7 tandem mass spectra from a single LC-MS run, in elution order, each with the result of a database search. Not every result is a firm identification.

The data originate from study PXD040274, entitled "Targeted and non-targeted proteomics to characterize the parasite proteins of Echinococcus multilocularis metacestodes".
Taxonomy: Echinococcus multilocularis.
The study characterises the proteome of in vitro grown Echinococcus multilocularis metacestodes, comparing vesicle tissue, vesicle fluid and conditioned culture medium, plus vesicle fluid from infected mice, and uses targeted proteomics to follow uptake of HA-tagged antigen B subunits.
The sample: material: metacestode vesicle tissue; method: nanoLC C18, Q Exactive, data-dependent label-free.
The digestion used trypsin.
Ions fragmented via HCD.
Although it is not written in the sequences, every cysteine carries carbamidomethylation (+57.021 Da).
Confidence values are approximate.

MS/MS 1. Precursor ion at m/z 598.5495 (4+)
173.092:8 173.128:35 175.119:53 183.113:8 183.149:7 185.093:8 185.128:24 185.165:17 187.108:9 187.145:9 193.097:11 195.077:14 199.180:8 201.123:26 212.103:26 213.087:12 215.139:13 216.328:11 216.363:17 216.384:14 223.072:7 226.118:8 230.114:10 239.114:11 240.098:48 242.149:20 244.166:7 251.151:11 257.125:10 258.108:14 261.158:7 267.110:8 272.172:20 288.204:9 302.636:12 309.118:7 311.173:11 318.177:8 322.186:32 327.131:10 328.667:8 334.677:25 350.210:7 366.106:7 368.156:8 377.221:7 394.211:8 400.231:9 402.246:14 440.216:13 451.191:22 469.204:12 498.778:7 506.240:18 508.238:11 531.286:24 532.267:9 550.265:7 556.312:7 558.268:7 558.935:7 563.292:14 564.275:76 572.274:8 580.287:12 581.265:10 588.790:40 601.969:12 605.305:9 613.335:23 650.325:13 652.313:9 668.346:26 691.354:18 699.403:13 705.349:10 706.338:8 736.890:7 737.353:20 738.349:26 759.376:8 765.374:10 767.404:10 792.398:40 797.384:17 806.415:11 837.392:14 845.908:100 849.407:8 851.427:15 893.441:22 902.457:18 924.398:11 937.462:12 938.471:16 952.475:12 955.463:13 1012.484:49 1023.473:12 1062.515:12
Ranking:
1) EQQTVIPGHREESMVHELNR as its M+2 isotope (prob. 0.90)
Ions assigned:
* 175.119 = y1
* 230.114 = a2
* 240.098 = b2-H2O
* 258.108 = b2
* 334.677 = y5^2
* 368.156 = b3-H2O
* 402.246 = y3
* 469.204 = b4-H2O
* 531.286 = y4
* 564.275 = y14^3
* 601.969 = y15^3
* 668.346 = y5
* 737.353 = b13-H2O^2
* 797.384 = y13^2
* 837.392 = y14-NH3^2
* 845.908 = y14^2
* 893.441 = y15-H2O^2
* 902.457 = y15^2

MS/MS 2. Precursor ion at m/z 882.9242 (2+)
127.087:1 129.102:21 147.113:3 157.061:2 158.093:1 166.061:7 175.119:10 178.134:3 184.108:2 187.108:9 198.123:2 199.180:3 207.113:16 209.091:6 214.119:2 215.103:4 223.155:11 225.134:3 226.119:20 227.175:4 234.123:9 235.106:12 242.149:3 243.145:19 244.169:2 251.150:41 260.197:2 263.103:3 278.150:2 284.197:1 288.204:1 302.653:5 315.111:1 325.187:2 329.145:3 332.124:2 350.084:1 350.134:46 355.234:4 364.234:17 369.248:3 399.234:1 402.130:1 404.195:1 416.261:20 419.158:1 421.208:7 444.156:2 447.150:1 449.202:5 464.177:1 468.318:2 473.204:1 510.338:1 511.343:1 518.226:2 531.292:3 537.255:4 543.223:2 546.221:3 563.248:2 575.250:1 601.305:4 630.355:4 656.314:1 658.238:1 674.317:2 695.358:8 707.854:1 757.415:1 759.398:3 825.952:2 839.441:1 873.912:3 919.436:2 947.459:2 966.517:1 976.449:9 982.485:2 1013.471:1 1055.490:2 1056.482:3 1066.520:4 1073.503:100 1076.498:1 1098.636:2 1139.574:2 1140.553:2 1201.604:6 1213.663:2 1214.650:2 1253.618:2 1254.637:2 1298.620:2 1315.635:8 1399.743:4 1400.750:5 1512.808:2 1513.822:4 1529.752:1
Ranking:
1) SFDVNKPGCEVDQLR as its M+1 isotope (prob. 0.99)
Ions assigned:
* 158.093 = y1-NH3
* 175.119 = y1
* 187.108 = int. DV-CO
* 207.113 = a2
* 214.119 = int. VN
* 215.103 = int. DV
* 235.106 = b2
* 242.149 = int. QL
* 243.145 = int. NK
* 263.103 = int. FD
* 288.204 = y2
* 315.111 = int. PGC
* 329.145 = int. DVN
* 332.124 = b3-H2O
* 350.134 = b3
* 399.234 = y3-NH3
* 416.261 = y3
* 421.208 = a4
* 444.156 = int. PGCE
* 449.202 = b4
* 531.292 = y4
* 537.255 = y9^2
* 543.223 = int. PGCEV
* 546.221 = b5-NH3
* 563.248 = b5
* 601.305 = y10^2
* 630.355 = y5
* 674.317 = b6-NH3
* 707.854 = y12^2
* 759.398 = y6
* 873.912 = parent-NH3^2
* 919.436 = y7
* 976.449 = y8
* 1055.490 = y9-H2O
* 1056.482 = y9-NH3
* 1073.503 = y9
* 1201.604 = y10
* 1298.620 = y11-NH3
* 1315.635 = y11
* 1529.752 = y13

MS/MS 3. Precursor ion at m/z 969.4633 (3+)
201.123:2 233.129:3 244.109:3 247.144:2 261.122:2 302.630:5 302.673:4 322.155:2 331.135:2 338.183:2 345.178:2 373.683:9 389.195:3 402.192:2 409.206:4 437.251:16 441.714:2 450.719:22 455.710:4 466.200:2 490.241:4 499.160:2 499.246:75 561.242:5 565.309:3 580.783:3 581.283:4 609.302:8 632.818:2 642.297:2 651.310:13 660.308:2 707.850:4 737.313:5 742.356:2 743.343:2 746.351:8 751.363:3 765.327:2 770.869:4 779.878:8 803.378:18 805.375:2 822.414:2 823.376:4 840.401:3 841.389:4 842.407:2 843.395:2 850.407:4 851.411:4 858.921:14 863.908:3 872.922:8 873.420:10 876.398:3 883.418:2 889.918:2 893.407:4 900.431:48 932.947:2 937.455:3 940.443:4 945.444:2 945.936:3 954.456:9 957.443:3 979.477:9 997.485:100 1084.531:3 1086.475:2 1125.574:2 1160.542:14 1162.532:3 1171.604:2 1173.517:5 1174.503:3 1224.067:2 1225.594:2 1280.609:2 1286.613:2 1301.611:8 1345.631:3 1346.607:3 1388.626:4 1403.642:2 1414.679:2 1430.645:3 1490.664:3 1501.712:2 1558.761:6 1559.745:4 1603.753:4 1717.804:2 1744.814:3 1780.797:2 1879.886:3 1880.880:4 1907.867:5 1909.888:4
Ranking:
1) KSENYDRPPVDLSGWYPPGHGDVYR as its M+2 isotope (prob. 0.99)
Ions assigned:
* 201.123 = int. LS
* 233.129 = int. YP-CO
* 244.109 = int. GW
* 261.122 = int. YP
* 338.183 = y2
* 345.178 = b3
* 373.683 = y6^2
* 389.195 = int. PPGH
* 402.192 = y7^2
* 409.206 = int. PPVD
* 437.251 = y3
* 441.714 = y8-H2O^2
* 450.719 = y8^2
* 490.241 = y9-H2O^2
* 499.246 = y9^2
* 561.242 = int. PPGHGD
* 580.783 = y10^2
* 581.283 = y10^2 isotope
* 609.302 = y5
* 642.297 = b11-H2O^2
* 651.310 = b11^2
* 707.850 = b12^2
* 737.313 = b6
* 742.356 = b13-H2O^2
* 746.351 = y6
* 751.363 = b13^2
* 770.869 = b14-H2O^2
* 779.878 = b14^2
* 803.378 = y7
* 863.908 = b15-H2O^2
* 872.922 = b15^2
* 873.420 = b15^2 isotope
* 876.398 = b7-NH3
* 883.418 = y8-NH3
* 893.407 = b7
* 900.431 = y8
* 945.444 = b16-H2O^2
* 945.936 = b16-NH3^2
* 954.456 = b16^2
* 979.477 = y9-H2O
* 997.485 = y9
* 1084.531 = y19^2
* 1160.542 = y10
* 1280.609 = y22^2
* 1301.611 = b11
* 1346.607 = y11
* 1388.626 = y24^2
* 1403.642 = y12
* 1414.679 = b12
* 1490.664 = y13
* 1501.712 = b13
* 1558.761 = b14
* 1603.753 = y14
* 1744.814 = b15
* 1879.886 = a16
* 1880.880 = a16 isotope
* 1907.867 = b16

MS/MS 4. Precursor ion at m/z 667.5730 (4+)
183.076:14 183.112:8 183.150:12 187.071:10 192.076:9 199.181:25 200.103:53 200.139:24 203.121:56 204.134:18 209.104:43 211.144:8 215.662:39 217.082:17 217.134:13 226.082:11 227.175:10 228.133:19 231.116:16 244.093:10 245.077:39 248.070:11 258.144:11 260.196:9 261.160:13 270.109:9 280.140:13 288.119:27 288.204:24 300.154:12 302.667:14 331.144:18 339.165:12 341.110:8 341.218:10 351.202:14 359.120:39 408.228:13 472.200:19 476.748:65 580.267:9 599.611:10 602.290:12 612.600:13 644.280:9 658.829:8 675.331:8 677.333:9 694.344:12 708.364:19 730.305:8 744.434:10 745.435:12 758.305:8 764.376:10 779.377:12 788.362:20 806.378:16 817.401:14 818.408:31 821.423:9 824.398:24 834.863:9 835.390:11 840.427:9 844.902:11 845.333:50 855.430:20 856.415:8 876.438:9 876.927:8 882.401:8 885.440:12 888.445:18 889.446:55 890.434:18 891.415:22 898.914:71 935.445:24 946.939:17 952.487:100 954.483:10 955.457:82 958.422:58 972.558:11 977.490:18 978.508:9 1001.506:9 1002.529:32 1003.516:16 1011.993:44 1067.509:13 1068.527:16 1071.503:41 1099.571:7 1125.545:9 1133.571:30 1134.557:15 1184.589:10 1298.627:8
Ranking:
1) TADENLLLSNQREDDPFFREEK as its M+1 isotope (prob. 0.90)
Ions assigned:
* 258.144 = y2-H2O
* 270.109 = b3-H2O
* 288.119 = b3
* 341.110 = int. DEN-H2O
* 341.218 = int. NLL
* 359.120 = int. DEN
* 472.200 = int. DENL
* 476.748 = y7^2
* 599.611 = y14^3
* 644.280 = b6
* 677.333 = int. PFFRE
* 708.364 = y5
* 806.378 = int. PFFREE
* 855.430 = y6
* 898.914 = y14^2
* 935.445 = y7-NH3
* 946.939 = y15-NH3^2
* 952.487 = y7
* 955.457 = y15^2
* 1011.993 = y16^2
* 1067.509 = y8
* 1068.527 = y17^2
* 1125.545 = y18^2

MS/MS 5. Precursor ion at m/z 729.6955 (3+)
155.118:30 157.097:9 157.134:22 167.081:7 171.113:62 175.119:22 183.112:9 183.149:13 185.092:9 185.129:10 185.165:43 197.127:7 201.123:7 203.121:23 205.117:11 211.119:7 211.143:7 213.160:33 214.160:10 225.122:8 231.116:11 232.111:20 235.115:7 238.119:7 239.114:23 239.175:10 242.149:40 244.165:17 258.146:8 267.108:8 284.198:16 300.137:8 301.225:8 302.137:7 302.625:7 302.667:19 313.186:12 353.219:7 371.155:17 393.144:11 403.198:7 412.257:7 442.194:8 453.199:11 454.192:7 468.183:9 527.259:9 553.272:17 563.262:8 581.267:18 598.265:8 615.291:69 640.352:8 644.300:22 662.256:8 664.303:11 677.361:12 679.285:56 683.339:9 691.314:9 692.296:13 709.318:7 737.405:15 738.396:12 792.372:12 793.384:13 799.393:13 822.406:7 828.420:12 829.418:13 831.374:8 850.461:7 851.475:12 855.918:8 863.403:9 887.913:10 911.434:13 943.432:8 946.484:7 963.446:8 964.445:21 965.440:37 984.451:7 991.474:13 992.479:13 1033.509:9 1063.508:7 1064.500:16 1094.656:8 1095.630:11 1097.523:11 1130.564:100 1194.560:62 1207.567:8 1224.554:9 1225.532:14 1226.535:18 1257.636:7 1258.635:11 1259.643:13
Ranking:
1) VAIQLNDTHPSFAIPEM[Oxidation]MR as its M+1 isotope (prob. 0.50)
2) VAIQLNDTHPSFAIPEMM[Oxidation]R as its M+1 isotope (prob. 0.45)
The peaks do not settle the modification site.
Ions assigned (top candidate):
* 171.113 = b2
* 175.119 = y1
* 284.198 = b3
* 313.186 = int. AIQ
* 403.198 = int. PSFA
* 412.257 = b4
* 453.199 = y3
* 468.183 = int. NDTH
* 615.291 = y5-CH4SO
* 662.256 = y5-NH3
* 679.285 = y5
* 792.372 = y6
* 831.374 = y14^2
* 855.918 = y15-CH4SO^2
* 863.403 = y7
* 887.913 = y15^2
* 943.432 = y16-NH3^2
* 946.484 = y8-CH4SO
* 992.479 = y8-H2O
* 1033.509 = y9-CH4SO
* 1097.523 = y9
* 1130.564 = y10-CH4SO
* 1194.560 = y10

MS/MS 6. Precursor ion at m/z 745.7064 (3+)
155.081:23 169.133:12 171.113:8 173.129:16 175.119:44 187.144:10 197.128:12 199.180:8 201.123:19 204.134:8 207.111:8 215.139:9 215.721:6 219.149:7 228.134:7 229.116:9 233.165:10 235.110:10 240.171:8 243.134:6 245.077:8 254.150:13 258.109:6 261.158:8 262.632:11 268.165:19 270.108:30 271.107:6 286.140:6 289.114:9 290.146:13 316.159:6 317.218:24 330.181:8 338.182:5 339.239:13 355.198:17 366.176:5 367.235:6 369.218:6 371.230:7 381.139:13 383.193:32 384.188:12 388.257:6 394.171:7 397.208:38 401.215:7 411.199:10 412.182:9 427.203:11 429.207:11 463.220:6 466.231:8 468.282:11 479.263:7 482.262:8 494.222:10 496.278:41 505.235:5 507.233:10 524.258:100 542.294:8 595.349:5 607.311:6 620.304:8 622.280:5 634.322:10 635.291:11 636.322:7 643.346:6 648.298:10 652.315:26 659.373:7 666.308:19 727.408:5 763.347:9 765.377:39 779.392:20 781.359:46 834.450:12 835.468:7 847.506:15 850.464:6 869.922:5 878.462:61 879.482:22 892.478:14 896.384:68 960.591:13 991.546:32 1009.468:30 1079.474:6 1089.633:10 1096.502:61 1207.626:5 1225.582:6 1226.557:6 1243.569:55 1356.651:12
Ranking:
1) VPGIEPGDIIFSLDEQPHDR as its M+1 isotope (prob. 0.95)
Ions assigned:
* 155.081 = int. PG
* 169.133 = a2
* 171.113 = int. GI
* 173.129 = int. SL-CO
* 175.119 = y1
* 197.128 = b2
* 201.123 = int. SL
* 215.139 = int. IE-CO
* 229.116 = int. DI
* 233.165 = int. IF-CO
* 243.134 = int. IE
* 245.077 = int. DE
* 254.150 = b3
* 258.109 = int. EQ
* 261.158 = int. IF
* 262.632 = y4^2
* 268.165 = int. PGI
* 270.108 = int. PGD
* 286.140 = int. GDI
* 290.146 = y2
* 339.239 = a4
* 367.235 = b4
* 383.193 = int. PGDI
* 397.208 = int. PGIE
* 427.203 = y3
* 463.220 = int. FSLD
* 468.282 = a5
* 496.278 = b5
* 505.235 = y8^2
* 507.233 = y4-NH3
* 524.258 = y4
* 635.291 = y5-NH3
* 643.346 = int. PGDIIF
* 652.315 = y5
* 763.347 = y6-H2O
* 765.377 = b8
* 781.359 = y6
* 850.464 = a9
* 869.922 = y15^2
* 878.462 = b9
* 896.384 = y7
* 991.546 = b10
* 1009.468 = y8
* 1079.474 = y9-NH3
* 1096.502 = y9
* 1207.626 = b12-H2O
* 1243.569 = y10
* 1356.651 = y11

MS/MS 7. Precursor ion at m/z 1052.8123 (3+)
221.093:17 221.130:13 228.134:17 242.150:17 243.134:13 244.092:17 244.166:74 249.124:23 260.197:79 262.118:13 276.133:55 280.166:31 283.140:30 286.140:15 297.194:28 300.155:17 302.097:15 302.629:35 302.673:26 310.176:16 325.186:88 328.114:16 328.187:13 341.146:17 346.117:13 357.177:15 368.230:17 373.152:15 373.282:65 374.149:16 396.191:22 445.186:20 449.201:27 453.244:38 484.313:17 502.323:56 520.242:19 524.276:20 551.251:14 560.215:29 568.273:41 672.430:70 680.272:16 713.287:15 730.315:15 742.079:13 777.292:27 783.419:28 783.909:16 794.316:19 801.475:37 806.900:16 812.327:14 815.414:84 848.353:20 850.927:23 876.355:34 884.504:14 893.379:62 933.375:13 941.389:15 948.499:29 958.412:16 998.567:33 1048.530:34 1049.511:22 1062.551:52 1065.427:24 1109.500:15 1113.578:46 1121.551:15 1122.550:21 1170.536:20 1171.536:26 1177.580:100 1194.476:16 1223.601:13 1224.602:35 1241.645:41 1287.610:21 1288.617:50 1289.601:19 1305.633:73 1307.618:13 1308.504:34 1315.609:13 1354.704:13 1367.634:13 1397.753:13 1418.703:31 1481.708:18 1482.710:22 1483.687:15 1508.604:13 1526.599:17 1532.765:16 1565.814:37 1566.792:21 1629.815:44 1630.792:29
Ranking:
1) YGLDACNVGDEGGFAPNIQDNM[Oxidation]EGLELLK as its M+1 isotope (prob. 0.99)
Ions assigned:
* 221.093 = b2
* 228.134 = int. NI
* 242.150 = int. IQ
* 243.134 = int. LE
* 244.092 = int. QD
* 260.197 = y2
* 262.118 = int. GGF
* 276.133 = int. GFA
* 283.140 = int. APN
* 286.140 = int. GLD
* 300.155 = int. LDA
* 302.097 = int. GDE
* 325.186 = int. PNI
* 346.117 = int. ACN
* 357.177 = int. IQD
* 373.282 = y3
* 374.149 = int. CNV
* 445.186 = int. ACNV
* 449.201 = b4
* 453.244 = int. PNIQ
* 484.313 = y4-H2O
* 502.323 = y4
* 520.242 = b5
* 568.273 = int. PNIQD
* 672.430 = y6
* 680.272 = b6
* 777.292 = b7-NH3
* 794.316 = b7
* 801.475 = y7
* 806.900 = y14-NH3^2
* 815.414 = y14^2
* 850.927 = y15^2
* 876.355 = b8-NH3
* 884.504 = y8-CH4SO
* 893.379 = b8
* 933.375 = b9-NH3
* 948.499 = y8
* 1062.551 = y9
* 1065.427 = b10
* 1113.578 = y10-CH4SO
* 1177.580 = y10
* 1194.476 = b11
* 1241.645 = y11-CH4SO
* 1287.610 = y11-H2O
* 1288.617 = y11-NH3
* 1305.633 = y11
* 1308.504 = b13
* 1418.703 = y12
* 1508.604 = b15-H2O
* 1532.765 = y13
* 1565.814 = y14-CH4SO
* 1629.815 = y14